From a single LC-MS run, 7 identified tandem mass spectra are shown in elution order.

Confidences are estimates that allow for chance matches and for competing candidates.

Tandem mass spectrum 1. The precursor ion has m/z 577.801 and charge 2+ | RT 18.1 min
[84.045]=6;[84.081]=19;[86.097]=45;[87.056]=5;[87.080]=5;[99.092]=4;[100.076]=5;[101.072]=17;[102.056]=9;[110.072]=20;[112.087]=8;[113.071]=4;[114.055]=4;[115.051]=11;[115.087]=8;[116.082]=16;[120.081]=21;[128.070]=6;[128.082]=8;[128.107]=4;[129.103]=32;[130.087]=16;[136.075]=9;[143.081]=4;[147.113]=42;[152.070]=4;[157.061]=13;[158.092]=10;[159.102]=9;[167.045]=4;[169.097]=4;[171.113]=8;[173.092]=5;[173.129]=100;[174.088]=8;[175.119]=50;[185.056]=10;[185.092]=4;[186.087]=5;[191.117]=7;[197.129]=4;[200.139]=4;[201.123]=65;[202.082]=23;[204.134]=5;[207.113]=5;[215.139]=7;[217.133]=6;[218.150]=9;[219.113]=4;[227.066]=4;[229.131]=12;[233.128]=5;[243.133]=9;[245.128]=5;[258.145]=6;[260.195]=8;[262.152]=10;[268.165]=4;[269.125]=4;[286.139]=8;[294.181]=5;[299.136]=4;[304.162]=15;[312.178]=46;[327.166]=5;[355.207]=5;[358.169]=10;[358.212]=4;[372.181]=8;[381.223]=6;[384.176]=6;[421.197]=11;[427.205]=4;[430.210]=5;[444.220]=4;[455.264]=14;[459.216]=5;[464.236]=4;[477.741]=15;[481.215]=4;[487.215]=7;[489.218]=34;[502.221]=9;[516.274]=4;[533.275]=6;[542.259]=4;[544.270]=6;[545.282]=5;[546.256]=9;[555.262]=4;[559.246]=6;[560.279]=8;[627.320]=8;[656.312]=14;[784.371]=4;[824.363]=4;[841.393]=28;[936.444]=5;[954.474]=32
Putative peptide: TVLGQTQDHR
ID confidence: 99%
Fragment assignments:
ion	m/z
y(1)	175.119
y(2)	312.178
y(3)	427.205
y(4)	555.262
y(5)	656.312
y(6)	784.371
y(7)	841.393
y(7)(2+)	421.197
y(8)	954.474
y(8)(2+)	477.741
b(2)	201.123
y(1)-NH3	158.092
y(6)-NH3(2+)	384.176
y(7)-NH3	824.363
a(2)	173.129
Imm-Q-NH3	84.045
Imm-L/I	86.097
Imm-Q	101.072
Imm-H	110.072
Imm-R-NH3	112.087

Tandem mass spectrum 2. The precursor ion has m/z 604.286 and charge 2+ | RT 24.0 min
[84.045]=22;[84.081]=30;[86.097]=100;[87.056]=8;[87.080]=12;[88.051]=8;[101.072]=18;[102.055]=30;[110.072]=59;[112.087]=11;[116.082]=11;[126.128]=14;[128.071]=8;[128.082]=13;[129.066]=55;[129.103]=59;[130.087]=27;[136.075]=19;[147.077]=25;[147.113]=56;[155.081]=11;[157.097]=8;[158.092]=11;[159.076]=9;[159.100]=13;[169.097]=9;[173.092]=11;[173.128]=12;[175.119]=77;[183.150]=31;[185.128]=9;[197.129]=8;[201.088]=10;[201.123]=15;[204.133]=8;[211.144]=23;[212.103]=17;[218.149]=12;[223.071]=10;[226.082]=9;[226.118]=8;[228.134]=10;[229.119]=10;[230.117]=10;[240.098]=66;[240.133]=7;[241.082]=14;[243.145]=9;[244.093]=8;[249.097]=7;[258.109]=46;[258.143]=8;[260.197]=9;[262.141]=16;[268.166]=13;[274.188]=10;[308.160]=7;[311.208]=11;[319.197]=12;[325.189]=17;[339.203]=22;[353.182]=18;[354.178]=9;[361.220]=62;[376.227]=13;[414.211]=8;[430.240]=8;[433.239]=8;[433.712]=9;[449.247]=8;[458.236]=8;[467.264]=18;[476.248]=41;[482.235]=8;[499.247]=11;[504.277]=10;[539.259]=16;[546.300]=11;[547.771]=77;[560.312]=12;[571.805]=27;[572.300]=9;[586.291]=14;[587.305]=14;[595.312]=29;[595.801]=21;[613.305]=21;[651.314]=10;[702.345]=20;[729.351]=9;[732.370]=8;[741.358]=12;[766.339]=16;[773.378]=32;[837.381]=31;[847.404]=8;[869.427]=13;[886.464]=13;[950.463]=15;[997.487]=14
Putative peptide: EQIADM[Oxidation]ANTAK
ID confidence: 99%
Fragment assignments:
ion	m/z
y(1)	147.113
y(2)	218.149
y(3)	319.197
y(4)	433.239
y(5)	504.277
y(6)	651.314
y(7)	766.339
y(8)	837.381
y(9)	950.463
b(2)	258.109
y(1)-H2O	129.103
y(1)-NH3	130.087
y(2)-NH3	201.123
y(7)-CH4SO	702.345
y(8)-CH4SO	773.378
y(9)-CH4SO	886.464
b(2)-H2O	240.098
b(2)-NH3	241.082
b(3)-H2O	353.182
a(1)	102.055
a(2)	230.117
Imm-E-H2O	84.045
Imm-K-NH3	84.081
Imm-L/I	86.097
Imm-N	87.056
Imm-Q	101.072

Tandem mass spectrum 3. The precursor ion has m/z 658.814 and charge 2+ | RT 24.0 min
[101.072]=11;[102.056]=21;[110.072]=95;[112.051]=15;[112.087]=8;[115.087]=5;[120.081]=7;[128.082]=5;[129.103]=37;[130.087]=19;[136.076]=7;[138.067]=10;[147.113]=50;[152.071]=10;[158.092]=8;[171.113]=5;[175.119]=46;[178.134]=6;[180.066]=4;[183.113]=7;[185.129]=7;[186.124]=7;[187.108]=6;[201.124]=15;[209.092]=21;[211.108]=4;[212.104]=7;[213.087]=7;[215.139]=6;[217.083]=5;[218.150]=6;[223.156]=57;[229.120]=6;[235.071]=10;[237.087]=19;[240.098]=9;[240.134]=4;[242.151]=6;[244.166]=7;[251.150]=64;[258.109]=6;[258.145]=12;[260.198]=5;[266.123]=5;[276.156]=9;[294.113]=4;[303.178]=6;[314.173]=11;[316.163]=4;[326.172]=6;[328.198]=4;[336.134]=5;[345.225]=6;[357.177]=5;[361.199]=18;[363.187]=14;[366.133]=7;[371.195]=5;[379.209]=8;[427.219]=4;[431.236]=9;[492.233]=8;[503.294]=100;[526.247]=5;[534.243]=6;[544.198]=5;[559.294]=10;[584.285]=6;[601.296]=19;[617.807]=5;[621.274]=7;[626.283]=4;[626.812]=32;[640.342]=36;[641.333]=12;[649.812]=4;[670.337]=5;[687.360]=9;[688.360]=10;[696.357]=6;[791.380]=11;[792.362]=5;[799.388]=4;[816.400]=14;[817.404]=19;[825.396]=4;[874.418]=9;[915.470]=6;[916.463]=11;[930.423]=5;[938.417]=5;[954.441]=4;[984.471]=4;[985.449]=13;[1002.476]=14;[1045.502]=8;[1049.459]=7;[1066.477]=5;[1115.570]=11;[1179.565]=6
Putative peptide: HLQM[Oxidation]GLEESEK
ID confidence: 99%
Fragment assignments:
ion	m/z
y(1)	147.113
y(2)	276.156
y(3)	363.187
y(4)	492.233
y(5)	621.274
y(7)	791.380
y(8)	938.417
y(9)	1066.477
y(10)	1179.565
b(2)	251.150
b(3)	379.209
b(4)	526.247
b(6)	696.357
b(7)	825.396
b(8)	954.441
y(1)-H2O	129.103
y(1)-NH3	130.087
y(2)-H2O	258.145
y(8)-CH4SO	874.418
y(9)-CH4SO	1002.476
y(9)-NH3	1049.459
b(3)-H2O	361.199
a(2)	223.156
precursor-CH4SO(2+)	626.812
precursor-H2O(2+)	649.812
Imm-Q	101.072
Imm-E	102.056
Imm-H	110.072

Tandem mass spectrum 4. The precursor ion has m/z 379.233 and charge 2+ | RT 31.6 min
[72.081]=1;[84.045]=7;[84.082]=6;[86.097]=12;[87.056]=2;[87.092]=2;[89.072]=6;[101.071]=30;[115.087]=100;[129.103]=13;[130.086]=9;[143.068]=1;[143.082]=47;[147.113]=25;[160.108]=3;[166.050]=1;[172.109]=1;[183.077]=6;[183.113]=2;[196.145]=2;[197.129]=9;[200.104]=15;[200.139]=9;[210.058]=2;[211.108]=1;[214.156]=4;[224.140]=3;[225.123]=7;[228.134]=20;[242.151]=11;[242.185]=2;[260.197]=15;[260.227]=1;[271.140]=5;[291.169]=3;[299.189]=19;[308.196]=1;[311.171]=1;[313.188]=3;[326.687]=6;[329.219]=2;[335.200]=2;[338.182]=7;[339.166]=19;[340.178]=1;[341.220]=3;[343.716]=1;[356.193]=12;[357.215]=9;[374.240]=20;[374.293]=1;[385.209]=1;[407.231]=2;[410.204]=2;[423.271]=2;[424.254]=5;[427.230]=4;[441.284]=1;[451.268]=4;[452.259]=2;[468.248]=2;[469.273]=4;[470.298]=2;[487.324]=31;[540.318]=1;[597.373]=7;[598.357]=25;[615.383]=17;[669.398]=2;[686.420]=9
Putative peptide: AAQLNIK
ID confidence: 99%
Fragment assignments:
ion	m/z
y(1)	147.113
y(2)	260.197
y(3)	374.240
y(4)	487.324
y(5)	615.383
y(5)(2+)	308.196
y(6)	686.420
y(6)(2+)	343.716
b(2)	143.082
b(3)	271.140
y(1)-H2O	129.103
y(1)-NH3	130.086
y(2)-H2O	242.185
y(3)-NH3	357.215
y(4)-NH3	470.298
y(5)-NH3	598.357
y(6)-NH3	669.398
y(6)-NH3(2+)	335.200
a(2)	115.087
internal AQ-CO	172.109
internal AQ	200.104
internal LN-CO	200.139
internal QL-CO	214.156
internal LN	228.134
internal QL	242.151
internal AQL	313.188
internal LNI	341.220
internal QLN	356.193
internal AQLN	427.230
Imm-Q-NH3	84.045
Imm-K-NH3	84.082
Imm-L/I	86.097
Imm-N	87.056
Imm-Q	101.071

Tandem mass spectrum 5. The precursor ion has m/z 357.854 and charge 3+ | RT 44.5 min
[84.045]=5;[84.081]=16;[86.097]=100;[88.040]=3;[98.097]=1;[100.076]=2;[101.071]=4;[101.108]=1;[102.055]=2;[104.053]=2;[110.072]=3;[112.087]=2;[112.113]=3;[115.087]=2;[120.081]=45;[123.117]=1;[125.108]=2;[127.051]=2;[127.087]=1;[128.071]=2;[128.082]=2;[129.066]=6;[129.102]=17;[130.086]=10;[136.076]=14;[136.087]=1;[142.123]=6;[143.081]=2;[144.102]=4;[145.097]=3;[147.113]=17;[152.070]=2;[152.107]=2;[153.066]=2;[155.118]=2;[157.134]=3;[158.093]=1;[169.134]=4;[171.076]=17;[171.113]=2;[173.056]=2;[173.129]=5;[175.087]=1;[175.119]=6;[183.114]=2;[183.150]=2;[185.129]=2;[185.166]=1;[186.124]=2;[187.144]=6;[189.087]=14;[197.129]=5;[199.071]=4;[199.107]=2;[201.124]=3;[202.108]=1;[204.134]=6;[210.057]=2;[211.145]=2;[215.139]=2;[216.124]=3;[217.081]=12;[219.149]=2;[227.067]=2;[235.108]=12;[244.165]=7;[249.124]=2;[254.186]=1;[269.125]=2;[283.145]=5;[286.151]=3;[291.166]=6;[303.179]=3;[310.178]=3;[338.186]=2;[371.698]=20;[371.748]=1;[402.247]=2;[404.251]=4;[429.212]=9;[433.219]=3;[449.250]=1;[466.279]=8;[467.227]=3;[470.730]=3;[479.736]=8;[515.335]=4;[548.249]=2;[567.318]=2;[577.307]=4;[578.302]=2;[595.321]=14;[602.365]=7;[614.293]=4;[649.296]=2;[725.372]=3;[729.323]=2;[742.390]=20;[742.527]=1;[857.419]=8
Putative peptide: LTDFERYK
ID confidence: 99%
Fragment assignments:
ion	m/z
y(1)	147.113
y(2)	310.178
y(3)	466.279
y(4)	595.321
y(5)	742.390
y(5)(2+)	371.698
y(6)	857.419
y(6)(2+)	429.212
y(7)(2+)	479.736
b(2)	215.139
y(1)-H2O	129.102
y(1)-NH3	130.086
y(3)-NH3	449.250
y(4)-H2O	577.307
y(7)-H2O(2+)	470.730
b(2)-H2O	197.129
a(2)	187.144
internal TD-CO	189.087
internal TD-H2O	199.071
internal TD	217.081
internal ER	286.151
internal FER	433.219
internal DFER	548.249
Imm-E-H2O	84.045
Imm-K-NH3	84.081
Imm-L/I	86.097
Imm-D	88.040
Imm-K	101.108
Imm-E	102.055
Imm-R-NH3	112.087
Imm-F	120.081
Imm-Y	136.076

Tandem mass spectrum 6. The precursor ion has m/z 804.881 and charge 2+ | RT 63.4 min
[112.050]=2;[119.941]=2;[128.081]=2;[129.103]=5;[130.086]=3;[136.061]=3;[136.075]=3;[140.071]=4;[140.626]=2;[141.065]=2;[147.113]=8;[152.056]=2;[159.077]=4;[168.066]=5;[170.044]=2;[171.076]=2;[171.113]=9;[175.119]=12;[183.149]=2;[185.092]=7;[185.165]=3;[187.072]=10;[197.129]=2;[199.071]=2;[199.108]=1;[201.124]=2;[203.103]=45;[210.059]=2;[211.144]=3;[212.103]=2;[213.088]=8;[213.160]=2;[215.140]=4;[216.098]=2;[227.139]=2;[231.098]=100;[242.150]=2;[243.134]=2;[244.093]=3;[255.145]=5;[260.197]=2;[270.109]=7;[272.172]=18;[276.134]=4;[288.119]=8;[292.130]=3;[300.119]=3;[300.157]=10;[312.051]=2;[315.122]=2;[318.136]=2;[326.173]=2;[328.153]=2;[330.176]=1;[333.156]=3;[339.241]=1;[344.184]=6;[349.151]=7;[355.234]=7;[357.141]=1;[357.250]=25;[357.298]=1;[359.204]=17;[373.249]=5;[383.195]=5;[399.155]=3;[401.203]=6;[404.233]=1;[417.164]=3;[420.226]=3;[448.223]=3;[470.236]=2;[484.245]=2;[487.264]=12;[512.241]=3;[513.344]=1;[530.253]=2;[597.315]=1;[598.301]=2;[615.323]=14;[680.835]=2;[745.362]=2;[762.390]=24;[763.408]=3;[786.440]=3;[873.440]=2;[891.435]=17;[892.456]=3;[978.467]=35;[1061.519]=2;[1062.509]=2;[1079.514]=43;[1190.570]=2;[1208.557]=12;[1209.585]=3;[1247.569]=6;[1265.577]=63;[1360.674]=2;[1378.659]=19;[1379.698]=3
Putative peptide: TEIGETSEFQQSPR
ID confidence: 99%
Fragment assignments:
ion	m/z
y(1)	175.119
y(2)	272.172
y(3)	359.204
y(4)	487.264
y(5)	615.323
y(6)	762.390
y(7)	891.435
y(8)	978.467
y(9)	1079.514
y(10)	1208.557
y(11)	1265.577
y(12)	1378.659
b(2)	231.098
b(3)	344.184
b(4)	401.203
y(2)-NH3	255.145
y(4)-NH3	470.236
y(5)-H2O	597.315
y(5)-NH3	598.301
y(6)-NH3	745.362
y(11)-H2O	1247.569
y(12)-H2O(2+)	680.835
b(2)-H2O	213.088
b(3)-H2O	326.173
b(4)-H2O	383.195
b(5)-H2O	512.241
a(2)	203.103
internal GE-CO	159.077
internal IG	171.113
internal SP	185.092
internal GE	187.072
internal EI-CO	215.140
internal QS	216.098
internal EI	243.134
internal GET-H2O	270.109
internal FQ	276.134
internal GET	288.119
internal EIG	300.157

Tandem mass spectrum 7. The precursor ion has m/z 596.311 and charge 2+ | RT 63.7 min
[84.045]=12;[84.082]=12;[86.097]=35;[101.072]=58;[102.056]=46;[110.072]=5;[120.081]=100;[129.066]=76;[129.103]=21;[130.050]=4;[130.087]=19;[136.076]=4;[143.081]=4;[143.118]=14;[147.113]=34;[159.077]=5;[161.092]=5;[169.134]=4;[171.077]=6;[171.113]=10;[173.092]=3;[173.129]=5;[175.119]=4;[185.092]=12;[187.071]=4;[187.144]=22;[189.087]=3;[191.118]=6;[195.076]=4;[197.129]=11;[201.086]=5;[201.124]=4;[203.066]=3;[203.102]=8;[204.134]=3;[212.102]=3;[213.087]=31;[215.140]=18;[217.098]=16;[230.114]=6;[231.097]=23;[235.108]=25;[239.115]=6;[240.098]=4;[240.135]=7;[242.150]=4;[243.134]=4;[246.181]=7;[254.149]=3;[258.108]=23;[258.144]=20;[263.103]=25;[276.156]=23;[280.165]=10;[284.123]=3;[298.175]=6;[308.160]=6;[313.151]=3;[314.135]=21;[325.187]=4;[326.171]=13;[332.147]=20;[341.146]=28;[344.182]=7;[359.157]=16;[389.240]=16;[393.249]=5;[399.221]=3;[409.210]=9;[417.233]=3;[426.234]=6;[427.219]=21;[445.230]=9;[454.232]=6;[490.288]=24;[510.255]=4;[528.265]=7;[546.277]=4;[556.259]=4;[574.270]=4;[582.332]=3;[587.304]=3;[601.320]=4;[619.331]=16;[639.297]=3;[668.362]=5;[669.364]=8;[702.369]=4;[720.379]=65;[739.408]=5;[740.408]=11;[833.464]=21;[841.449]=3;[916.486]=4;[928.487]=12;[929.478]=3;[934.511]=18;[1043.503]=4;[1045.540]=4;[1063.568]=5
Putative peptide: GAETITETIEK
ID confidence: 99%
Fragment assignments:
ion	m/z
y(1)	147.113
y(2)	276.156
y(3)	389.240
y(4)	490.288
y(5)	619.331
y(6)	720.379
y(7)	833.464
y(7)(2+)	417.233
y(8)	934.511
b(2)	129.066
b(3)	258.108
b(4)	359.157
y(1)-H2O	129.103
y(1)-NH3	130.087
y(2)-H2O	258.144
y(5)-H2O	601.320
y(6)-H2O	702.369
y(9)-H2O	1045.540
b(3)-H2O	240.098
b(4)-H2O	341.146
b(5)-H2O	454.232
a(2)	101.072
a(3)	230.114
precursor-H2O(2+)	587.304
internal AE-CO	173.092
internal TI-CO	187.144
internal TI-H2O	197.129
internal AE	201.086
internal ET-CO	203.102
internal ET-H2O	213.087
internal TI	215.140
internal ET	231.097
internal IE	243.134
internal TET-H2O	314.135
internal ETI-H2O	326.171
internal TET	332.147
internal ETI	344.182
internal ETIT	445.230
Imm-E-H2O	84.045
Imm-K-NH3	84.082
Imm-L/I	86.097
Imm-E	102.056

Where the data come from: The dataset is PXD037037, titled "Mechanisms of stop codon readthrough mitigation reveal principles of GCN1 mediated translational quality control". Species in the dataset: Caenorhabditis elegans and Homo sapiens. Worm lysates were used for GFP-Trap or UV-crosslinked biotinylated-probe mRNA pull-down. Bound proteins were digested on-bead with the iST kit (trypsin) and measured label-free on a Q Exactive HF. The protein sample was treated with trypsin for digestion. MS instrument: Q Exactive HF | fragmentation: HCD.